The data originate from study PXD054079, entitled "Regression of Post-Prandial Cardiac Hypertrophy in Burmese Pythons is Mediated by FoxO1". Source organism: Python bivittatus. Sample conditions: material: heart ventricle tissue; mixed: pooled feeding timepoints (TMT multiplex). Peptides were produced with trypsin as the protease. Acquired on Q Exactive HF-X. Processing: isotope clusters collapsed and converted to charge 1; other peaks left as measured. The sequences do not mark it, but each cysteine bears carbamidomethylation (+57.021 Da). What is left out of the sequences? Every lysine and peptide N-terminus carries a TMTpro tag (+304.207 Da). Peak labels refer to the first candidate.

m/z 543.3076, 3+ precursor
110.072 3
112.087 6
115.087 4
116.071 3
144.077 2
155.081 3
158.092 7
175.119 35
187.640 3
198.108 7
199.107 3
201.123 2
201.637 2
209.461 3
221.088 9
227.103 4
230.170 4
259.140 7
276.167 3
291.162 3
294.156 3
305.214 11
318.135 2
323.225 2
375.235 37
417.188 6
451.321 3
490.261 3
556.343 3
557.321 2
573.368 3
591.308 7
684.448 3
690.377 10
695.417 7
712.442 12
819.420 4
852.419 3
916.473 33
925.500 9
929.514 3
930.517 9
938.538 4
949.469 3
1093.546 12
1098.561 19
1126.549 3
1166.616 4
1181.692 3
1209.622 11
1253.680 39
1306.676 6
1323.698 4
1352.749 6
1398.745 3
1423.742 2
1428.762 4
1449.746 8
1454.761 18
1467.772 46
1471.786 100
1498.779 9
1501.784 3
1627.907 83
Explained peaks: {"y1": 175.12, "y2": 276.17, "y3": 375.24, "y4": 490.26, "y5": 591.31, "y6": 690.38, "y7": 819.42, "y8": 916.47, "b3": 556.34, "b4": 712.44, "b6": 938.54, "b9": 1253.68, "b10": 1352.75, "y1-NH3": 158.09, "y2-NH3": 259.14, "y11-NH3": 1209.62, "b4-NH3": 695.42, "a4": 684.45, "p": 1627.91, "imm. R-NH3": 112.09, "cleaved tag": 305.21}
Rank 1: PPGRPEVTDVTR, probability 99%
Molecular formula: C64[13C]7H119N19[15N]2O22; Monoisotopic mass: 1626.9014 Da; Mass error: -0.3 ppm; Matched intensity: 48%; Source protein: Titin (TTN, A0A9F5I8Y1); Location: 28234-28245; Measured neutral mass: 1626.901 Da; Order not fixed by the main ion series: P1-G3